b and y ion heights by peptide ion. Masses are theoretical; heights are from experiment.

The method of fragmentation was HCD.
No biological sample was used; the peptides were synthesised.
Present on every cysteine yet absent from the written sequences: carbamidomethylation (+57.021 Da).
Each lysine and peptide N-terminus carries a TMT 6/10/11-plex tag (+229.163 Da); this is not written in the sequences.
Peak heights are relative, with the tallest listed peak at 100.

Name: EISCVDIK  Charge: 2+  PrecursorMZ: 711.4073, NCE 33
359.213 -> 58 <b1>
376.276 -> 68 <y1>
472.297 -> 29 <b2>
489.360 -> 100 <y2>
559.329 -> 16 <b3>
604.387 -> 19 <y3>
719.360 -> 22 <b4>
818.428 -> 11 <b5>
863.486 -> 12 <y5>
933.455 -> 68 <b6>
950.518 -> 21 <y6>
1046.539 -> 13 <b7>
1063.602 -> 14 <y7>

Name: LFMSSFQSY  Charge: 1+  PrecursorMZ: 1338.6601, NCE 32
182.081 -> 2 <y1>
343.254 -> 70 <b1>
397.172 -> 2 <y3>
490.323 -> 98 <b2>
621.363 -> 90 <b3>
708.395 -> 83 <b4>
795.427 -> 100 <b5>
942.496 -> 56 <b6>
996.413 -> 3 <y8>
1070.554 -> 89 <b7>
1157.586 -> 33 <b8>

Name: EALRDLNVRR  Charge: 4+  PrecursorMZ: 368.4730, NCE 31
166.114 -> 2 <y2++>
175.119 -> 62 <y1>
215.648 -> 13 <y3++>
272.669 -> 6 <y4++>
310.186 -> 2 <y7+++>
329.211 -> 66 <y5++>
331.220 -> 13 <y2>
347.881 -> 1 <y8+++>
350.221 -> 9 <b4++>
359.213 -> 54 <b1>
371.560 -> 20 <y9+++>
386.725 -> 30 <y6++>
407.735 -> 100 <b5++>
430.250 -> 75 <b2>
432.924 -> 11 <b9+++>
464.277 -> 22 <b6++>
464.775 -> 11 <y7++>
521.298 -> 35 <b7++>
543.334 -> 16 <b3>
544.331 -> 6 <y4>
556.836 -> 11 <y9++>
570.832 -> 12 <b8++>
648.883 -> 2 <b9++>

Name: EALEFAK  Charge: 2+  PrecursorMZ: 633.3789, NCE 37
359.213 -> 95 <b1>
376.276 -> 67 <y1>
430.250 -> 86 <b2>
447.313 -> 55 <y2>
543.334 -> 61 <b3>
594.381 -> 73 <y3>
672.377 -> 100 <b4>
723.424 -> 56 <y4>
819.445 -> 48 <b5>
836.508 -> 32 <y5>
890.482 -> 25 <b6>
907.545 -> 52 <y6>

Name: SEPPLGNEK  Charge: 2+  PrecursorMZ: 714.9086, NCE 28
317.202 -> 12 <b1>
376.276 -> 12 <y1>
443.763 -> 3 <y6++>
446.245 -> 100 <b2>
492.290 -> 37 <y7++>
505.318 -> 3 <y2>
543.298 -> 6 <b3>
619.361 -> 4 <y3>
676.383 -> 12 <y4>
753.434 -> 5 <b5>
789.467 -> 3 <y5>
810.456 -> 3 <b6>
886.520 -> 8 <y6>
983.572 -> 65 <y7>
1053.541 -> 4 <b8>
1112.615 -> 3 <y8>

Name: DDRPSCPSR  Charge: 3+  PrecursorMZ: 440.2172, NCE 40
175.119 -> 95 <y1>
180.106 -> 8 <y3++>
262.151 -> 8 <y2>
308.666 -> 32 <b3++>
345.197 -> 84 <b1>
352.163 -> 20 <y6++>
357.193 -> 8 <b4++>
359.204 -> 69 <y3>
400.709 -> 19 <b5++>
430.214 -> 71 <y7++>
460.224 -> 58 <b2>
480.724 -> 36 <b6++>
487.727 -> 94 <y8++>
519.234 -> 36 <y4>
572.766 -> 20 <b8++>
606.266 -> 49 <y5>
703.319 -> 100 <y6>

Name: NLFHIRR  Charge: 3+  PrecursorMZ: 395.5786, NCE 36
175.119 -> 100 <y1>
222.656 -> 5 <y3++>
291.185 -> 11 <y4++>
331.220 -> 4 <y2>
344.213 -> 88 <b1>
364.719 -> 6 <y5++>
371.216 -> 11 <b4++>
421.261 -> 5 <y6++>
444.304 -> 9 <y3>
457.297 -> 91 <b2>
505.809 -> 7 <b6++>
581.363 -> 7 <y4>
604.366 -> 54 <b3>
728.431 -> 3 <y5>
741.424 -> 11 <b4>

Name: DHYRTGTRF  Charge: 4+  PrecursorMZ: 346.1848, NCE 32
166.086 -> 6 <y1>
241.632 -> 10 <b2++>
267.812 -> 3 <b4+++>
322.187 -> 8 <y2>
323.163 -> 1 <b3++>
345.197 -> 100 <b1>
346.514 -> 9 <y8+++>
369.206 -> 14 <y6++>
406.218 -> 3 <b8+++>
423.235 -> 10 <y3>
450.738 -> 82 <y7++>
451.738 -> 15 <b5++>
480.257 -> 22 <y4>
482.256 -> 29 <b2>
519.267 -> 10 <y8++>
530.772 -> 1 <b7++>
581.304 -> 25 <y5>
645.319 -> 3 <b3>

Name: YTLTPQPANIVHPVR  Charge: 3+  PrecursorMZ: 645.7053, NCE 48
175.119 -> 39 <y1>
186.124 -> 1 <y3++>
254.653 -> 1 <y4++>
274.187 -> 3 <y2>
371.240 -> 39 <y3>
393.234 -> 53 <b1>
494.281 -> 100 <b2>
508.299 -> 18 <y4>
607.365 -> 70 <b3>
614.352 -> 1 <y11++>
708.413 -> 40 <b4>
720.452 -> 5 <y6>
834.494 -> 7 <y7>
905.532 -> 6 <y8>
933.524 -> 3 <b6>
1002.584 -> 11 <y9>

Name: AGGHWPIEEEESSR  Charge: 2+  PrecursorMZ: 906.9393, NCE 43
175.119 -> 43 <y1>
262.151 -> 10 <y2>
301.207 -> 28 <b1>
349.183 -> 28 <y3>
358.229 -> 28 <b2>
415.250 -> 66 <b3>
478.226 -> 27 <y4>
538.249 -> 3 <y9++>
539.288 -> 2 <b8++>
552.309 -> 100 <b4>
603.809 -> 3 <b9++>
607.268 -> 21 <y5>
736.311 -> 15 <y6>
738.388 -> 22 <b5>
835.441 -> 2 <b6>
865.353 -> 7 <y7>
978.437 -> 3 <y8>
1075.490 -> 35 <y9>
1261.570 -> 8 <y10>